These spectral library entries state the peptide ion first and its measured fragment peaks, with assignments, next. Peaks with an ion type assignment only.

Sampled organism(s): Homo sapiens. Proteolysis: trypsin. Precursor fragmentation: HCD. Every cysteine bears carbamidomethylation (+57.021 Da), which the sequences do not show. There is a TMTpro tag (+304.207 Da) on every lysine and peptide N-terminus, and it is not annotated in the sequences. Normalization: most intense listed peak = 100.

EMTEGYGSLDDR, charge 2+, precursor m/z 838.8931
1. 112.087 [6] imm. R-NH3
2. 136.076 [11] imm. Y
3. 158.092 [9] y1-NH3
4. 175.119 [79] y1
5. 221.091 [2] internal-GY
6. 272.134 [2] y2-H2O
7. 273.119 [7] y2-NH3
8. 290.146 [100] y2
9. 305.214 [5] cleaved tag
10. 388.144 [6] y3-NH3
11. 405.171 [5] y3
12. 406.261 [6] a1
13. 434.259 [22] b1
14. 501.228 [2] y4-NH3
15. 537.303 [3] a2
16. 565.299 [11] b2
17. 587.277 [2] y5-H2O
18. 605.282 [2] y5
19. 638.352 [2] a3
20. 645.286 [3] y6-NH3
21. 662.304 [5] y6
22. 666.348 [7] b3
23. 767.394 [3] a4
24. 795.387 [12] b4
25. 825.366 [5] y7
26. 829.884 [4] precursor-H2O++
27. 852.408 [13] b5
28. 865.376 [3] y8-NH3
29. 882.393 [32] y8
30. 987.482 [6] a6
31. 993.417 [3] y9-H2O
32. 1011.431 [5] y9
33. 1015.466 [5] b6
34. 1072.487 [5] b7
35. 1112.476 [7] y10
36. 1159.517 [6] b8
37. 1225.509 [3] y11-H2O
38. 1243.524 [19] y11
39. 1387.637 [7] b10
Confidence: confident, 99%

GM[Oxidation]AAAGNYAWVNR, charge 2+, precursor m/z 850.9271
1. 112.087 [3] imm. R-NH3
2. 136.075 [7] imm. Y
3. 158.092 [3] y1-NH3
4. 159.091 [15] imm. W
5. 175.118 [20] y1
6. 272.135 [9] y2-NH3
7. 289.161 [6] y2
8. 305.216 [7] cleaved tag
9. 362.236 [9] b1
10. 371.202 [3] y3-NH3
11. 388.228 [6] y3
12. 445.274 [6] b2-CH4SO
13. 509.273 [3] b2
14. 516.309 [6] b3-CH4SO
15. 557.281 [6] y4-NH3
16. 574.305 [5] y4
17. 580.308 [3] b3
18. 587.347 [7] b4-CH4SO
19. 645.343 [6] y5
20. 651.351 [4] b4
21. 658.384 [4] b5-CH4SO
22. 715.403 [3] b6-CH4SO
23. 722.381 [3] b5
24. 779.404 [2] b6
25. 808.405 [5] y6
26. 818.927 [100] precursor-CH4SO++
27. 829.447 [9] b7-CH4SO
28. 893.446 [4] b7
29. 905.426 [4] y7-NH3
30. 922.448 [3] y7
31. 979.469 [10] y8
32. 992.507 [5] b8-CH4SO
33. 1050.507 [13] y9
34. 1063.547 [12] b9-CH4SO
35. 1121.543 [16] y10
36. 1127.545 [6] b9
37. 1192.579 [18] y11
38. 1275.615 [8] y12-CH4SO
Confidence: confident, 99%

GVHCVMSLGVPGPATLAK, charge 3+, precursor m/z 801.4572
1. 110.071 [25] imm. H
2. 141.102 [10] internal-PA-CO
3. 155.081 [23] internal-PG
4. 169.097 [11] internal-PA
5. 226.118 [8] internal-GPA
6. 252.134 [21] internal-PGP
7. 260.105 [5] internal-CV
8. 270.145 [11] internal-PAT
9. 299.686 [21] b3++
10. 305.215 [11] cleaved tag
11. 323.170 [20] internal-PGPA
12. 362.237 [8] b1
13. 379.701 [100] b4++
14. 424.219 [7] internal-PGPAT
15. 429.235 [83] b5++
16. 433.310 [6] a2
17. 443.788 [5] y6-H2O++
18. 451.321 [58] y1
19. 452.793 [9] y6++
20. 461.305 [24] b2
21. 494.755 [38] b6++
22. 522.358 [86] y2
23. 529.266 [67] b7-H2O++
24. 529.830 [20] y8++
25. 530.332 [21] y8++ M+1
26. 537.302 [5] internal-PGPATL
27. 538.270 [37] b7++
28. 570.370 [9] a3
29. 585.808 [14] b8-H2O++
30. 586.309 [17] b8-H2O++ M+1
31. 598.364 [38] b3
32. 614.320 [5] b9-H2O++
33. 614.819 [8] b9-H2O++ M+1
34. 618.416 [8] y3-NH3
35. 623.323 [31] b9++
36. 623.825 [35] b9++ M+1
37. 635.442 [46] y3
38. 730.401 [9] a4
39. 736.489 [39] y4
40. 758.394 [25] b4
41. 807.531 [12] y5
42. 829.473 [9] a5
43. 857.463 [21] b5
44. 904.581 [19] y6
45. 961.603 [14] y7
46. 988.501 [15] b6
47. 1057.525 [6] b7-H2O
48. 1058.526 [7] b7-H2O M+1
49. 1058.652 [68] y8
50. 1075.537 [7] b7
51. 1170.605 [5] b8-H2O
52. 1188.620 [5] b8
53. 1245.639 [22] b9
54. 1246.642 [27] b9 M+1
55. 1316.716 [6] a10
56. 1317.718 [7] a10 M+1
57. 1344.709 [8] b10
58. 1345.711 [10] b10 M+1
Confidence: confident, 99%

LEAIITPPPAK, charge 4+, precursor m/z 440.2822
1. 141.102 [3] internal-PA-CO
2. 157.133 [6] internal-AI-CO
3. 167.117 [5] internal-PP-CO
4. 169.097 [4] internal-PA
5. 171.113 [15] internal-TP-CO
6. 181.097 [3] internal-TP-H2O
7. 185.129 [3] internal-AI
8. 187.144 [4] internal-IT-CO
9. 195.113 [11] internal-PP
10. 197.128 [5] internal-IT-H2O
11. 199.108 [7] internal-TP
12. 199.181 [5] internal-II-CO
13. 215.139 [7] internal-IT
14. 227.176 [4] internal-II
15. 266.150 [2] internal-PPA
16. 278.150 [2] internal-TPP-H2O
17. 294.181 [2] internal-ITP-H2O
18. 296.161 [3] internal-TPP
19. 305.216 [20] cleaved tag
20. 310.210 [37] y3++
21. 312.192 [2] internal-ITP
22. 328.223 [2] internal-IIT
23. 358.736 [84] y4++
24. 363.202 [3] internal-PPPA
25. 390.305 [11] a1
26. 399.261 [2] internal-AIIT
27. 407.262 [43] y5++
28. 409.245 [6] internal-ITPP
29. 418.300 [45] b1
30. 451.321 [43] y1
31. 519.347 [5] a2
32. 522.359 [40] y2
33. 547.342 [80] b2
34. 590.386 [11] a3
35. 600.368 [4] b3-H2O
36. 618.379 [100] b3
37. 619.416 [67] y3
38. 703.469 [5] a4
39. 713.452 [3] b4-H2O
40. 716.464 [42] y4
41. 731.463 [55] b4
42. 813.516 [5] y5
43. 844.549 [7] b5
44. 927.585 [3] b6-H2O
45. 945.597 [2] b6
Confidence: confident, 99%